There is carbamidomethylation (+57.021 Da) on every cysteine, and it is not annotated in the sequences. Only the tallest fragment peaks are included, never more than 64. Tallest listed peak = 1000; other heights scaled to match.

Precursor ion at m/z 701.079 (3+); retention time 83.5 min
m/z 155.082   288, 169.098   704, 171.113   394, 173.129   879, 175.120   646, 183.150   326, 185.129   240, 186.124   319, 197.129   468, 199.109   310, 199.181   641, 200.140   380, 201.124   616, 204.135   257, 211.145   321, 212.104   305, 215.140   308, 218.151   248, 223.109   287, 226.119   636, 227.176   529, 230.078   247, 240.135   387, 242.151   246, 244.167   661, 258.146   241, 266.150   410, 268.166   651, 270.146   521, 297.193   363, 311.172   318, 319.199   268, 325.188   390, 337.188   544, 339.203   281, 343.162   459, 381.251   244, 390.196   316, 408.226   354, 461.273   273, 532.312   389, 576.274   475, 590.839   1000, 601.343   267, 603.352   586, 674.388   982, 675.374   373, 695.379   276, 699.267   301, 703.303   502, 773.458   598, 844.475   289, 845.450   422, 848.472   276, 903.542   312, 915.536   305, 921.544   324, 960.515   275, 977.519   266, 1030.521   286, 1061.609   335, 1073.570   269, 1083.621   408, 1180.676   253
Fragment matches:
a2+: 199.181
y2-H2O+: 200.140
y2-NH3+: 201.124
internal-PGG: 212.104
y2+: 218.151
b2+: 227.176
internal-PAA: 240.135
internal-AAV: 242.151
y6-NH3++: 258.146
internal-PPA: 266.150
internal-GLP: 268.166
internal-TPA: 270.146
internal-PAAA: 311.172
y3+: 319.199
internal-PGGL: 325.188
internal-PPAA: 337.188
internal-PPAAA: 408.226
y5+: 461.273
y6+: 532.312
y14++: 590.839
y7+: 603.352
y8+: 674.388
y9+: 773.458
b10-H2O+: 903.542
y11+: 915.536
b10+: 921.544
y13+: 1083.621
y14+: 1180.676
Proposed peptide: LLTPATPGGLPPAAAVAAAAATAK
Reliability: near certain, 99%
Modified residues: none | Theoretical neutral mass: 2100.1943 Da | Bonds covered: 11 of 23 | Protein's organism: Homo sapiens | Residues the ladder does not order: T3-L10, P12-A13, A23-K24

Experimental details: Sample: Homo sapiens. Experimental condition: extract: multiplexed inhibitor bead enrichment, on-bead trypsin digestion; method: Q Exactive LC-MS/MS. The data were collected using HCD fragmentation.